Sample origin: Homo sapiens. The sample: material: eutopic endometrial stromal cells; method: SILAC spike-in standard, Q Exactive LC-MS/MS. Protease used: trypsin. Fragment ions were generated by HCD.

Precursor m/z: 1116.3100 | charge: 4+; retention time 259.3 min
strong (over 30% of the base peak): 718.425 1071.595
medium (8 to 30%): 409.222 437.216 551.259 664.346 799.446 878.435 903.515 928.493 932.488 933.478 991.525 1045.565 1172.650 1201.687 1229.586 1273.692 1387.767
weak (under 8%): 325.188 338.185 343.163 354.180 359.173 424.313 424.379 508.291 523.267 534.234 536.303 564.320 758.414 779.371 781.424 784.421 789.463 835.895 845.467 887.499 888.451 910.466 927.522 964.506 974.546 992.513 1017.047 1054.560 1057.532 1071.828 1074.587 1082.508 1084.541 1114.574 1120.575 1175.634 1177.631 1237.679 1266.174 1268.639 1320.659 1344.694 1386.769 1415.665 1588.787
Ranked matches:
* FPLRDAVEEGDWTATVVDQQDC(+57.02)TLSLQLTTPANAPIGLYR as its M+1 isotope 0.85
PTMs: carbamidomethylation on C22
Chemical formula: C196H306N52O65S
Calculated mass: 4460.1958 Da
Explained intensity: 58%
Bonds covered: 16 of 39
Protein match: Protein-glutamine gamma-glutamyltransferase 2 (TGM2, P21980)
Organism: Homo sapiens
Observed mass: 4461.211 Da (M+1 peak)
Stretches of unproven order: F1-V7, T13-Q27, P35-I36, G37-L38, Y39-R40
Matched peaks: 338.185 y_2; 508.291 y_4; 718.425 y_6; 789.463 y_7; 903.515 y_8; 974.546 y_9; 1071.595 y_10; 536.303 y_10^2; 1172.650 y_11; 1273.692 y_12; 1386.769 y_13; 799.446 b_7; 928.493 b_8; 1057.532 b_9; 1114.574 b_10; 1229.586 b_11; 1415.665 b_12; 1054.560 y_10-17; 835.895 b_15-18^2; 343.163 int VDQ; 354.180 int PANA; 359.173 int WTA; 564.320 int PANAPI; 1387.767 y_13 13C